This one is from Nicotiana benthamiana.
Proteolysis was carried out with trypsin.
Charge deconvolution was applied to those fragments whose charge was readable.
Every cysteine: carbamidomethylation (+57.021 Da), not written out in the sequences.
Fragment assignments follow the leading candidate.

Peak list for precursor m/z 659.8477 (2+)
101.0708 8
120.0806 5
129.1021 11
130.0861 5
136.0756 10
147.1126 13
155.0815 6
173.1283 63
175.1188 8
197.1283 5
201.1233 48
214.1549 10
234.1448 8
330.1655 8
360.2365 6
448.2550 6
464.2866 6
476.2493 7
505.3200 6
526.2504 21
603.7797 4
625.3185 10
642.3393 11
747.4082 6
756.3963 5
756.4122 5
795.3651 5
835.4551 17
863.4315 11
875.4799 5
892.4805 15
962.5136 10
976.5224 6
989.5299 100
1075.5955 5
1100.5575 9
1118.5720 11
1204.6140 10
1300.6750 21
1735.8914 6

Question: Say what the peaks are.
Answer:
- 129.10: y1-H2O
- 130.09: y1-NH3
- 136.08: immonium Y
- 147.11: y1
- 155.08: internal PG
- 173.13: a2
- 201.12: b2
- 234.14: y2
- 330.17: b3
- 464.29: internal PGPLV
- 526.25: y4
- 625.32: y5
- 835.46: y7
- 892.48: y8
- 989.53: y9
- 1100.56: y10-H2O
- 1118.57: y10

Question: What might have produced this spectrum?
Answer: TVEPGPLVYESK (prob. 0.99)

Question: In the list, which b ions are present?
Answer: b2 and b3.

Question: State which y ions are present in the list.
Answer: y1, y2, y4, y5, y7, y8, y9 and y10.

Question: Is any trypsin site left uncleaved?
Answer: Missed sites: 0.

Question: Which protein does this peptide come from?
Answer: Pre-mRNA-processing protein 40A-like (LOC104243461, A0A1U7Y4R9, Nicotiana sylvestris), residues 273 to 284 (not unique: other genes encoding it, 2).